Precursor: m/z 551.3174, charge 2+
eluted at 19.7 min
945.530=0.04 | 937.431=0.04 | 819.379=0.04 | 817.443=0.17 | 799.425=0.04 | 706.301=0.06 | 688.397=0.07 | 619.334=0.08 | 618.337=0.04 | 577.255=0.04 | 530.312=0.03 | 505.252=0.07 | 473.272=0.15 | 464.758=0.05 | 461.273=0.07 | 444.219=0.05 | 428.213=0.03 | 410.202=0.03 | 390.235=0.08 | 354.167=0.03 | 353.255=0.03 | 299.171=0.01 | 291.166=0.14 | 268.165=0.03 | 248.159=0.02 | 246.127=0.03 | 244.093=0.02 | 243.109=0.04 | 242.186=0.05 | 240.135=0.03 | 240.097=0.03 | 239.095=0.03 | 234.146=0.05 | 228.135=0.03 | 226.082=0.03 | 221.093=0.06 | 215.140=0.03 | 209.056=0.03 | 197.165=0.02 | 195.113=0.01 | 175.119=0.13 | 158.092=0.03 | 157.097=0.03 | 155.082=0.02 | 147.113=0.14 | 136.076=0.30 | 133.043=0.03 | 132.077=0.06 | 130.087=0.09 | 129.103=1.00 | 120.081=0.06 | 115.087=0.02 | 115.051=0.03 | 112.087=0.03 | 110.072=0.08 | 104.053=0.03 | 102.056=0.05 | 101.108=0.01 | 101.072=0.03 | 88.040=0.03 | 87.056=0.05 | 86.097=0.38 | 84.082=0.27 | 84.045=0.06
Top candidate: (carb)-IKENLAVGSK
Chance of being right: 99%
Intensity explained: 63%
Backbone bonds with an ion: 8 of 9
Species: Homo sapiens
Precursor neutral mass: 1100.620 Da
Stretches of unproven order: N4-L5
Peak labels:
129.103 a1
86.097 Imm-L/I
84.082 Imm-K-NH3
817.443 y8
473.272 y9 2+
147.113 y1
291.166 y3
130.087 y1-NH3
390.235 y4
688.397 y7
461.273 y5
84.045 Imm-E-H2O
464.758 y9-NH3 2+
234.146 y2
87.056 Imm-N
102.056 Imm-E
799.425 y8-H2O
945.530 y9
268.165 b2-NH3
226.082 EN-H2O internal
228.135 NL internal
428.213 ENLA internal
157.097 b1
244.093 EN internal
101.108 Imm-K
299.171 NLA internal

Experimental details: Material from Homo sapiens was analysed. The sample: material: lung tissue; clinical group: lung squamous cell carcinoma tumor; method: label-free LC-MS/MS, Q Exactive, basic reversed-phase fractionation; fraction: bRPLC fraction 08. Protease: trypsin. Tandem mass spectra were obtained by HCD.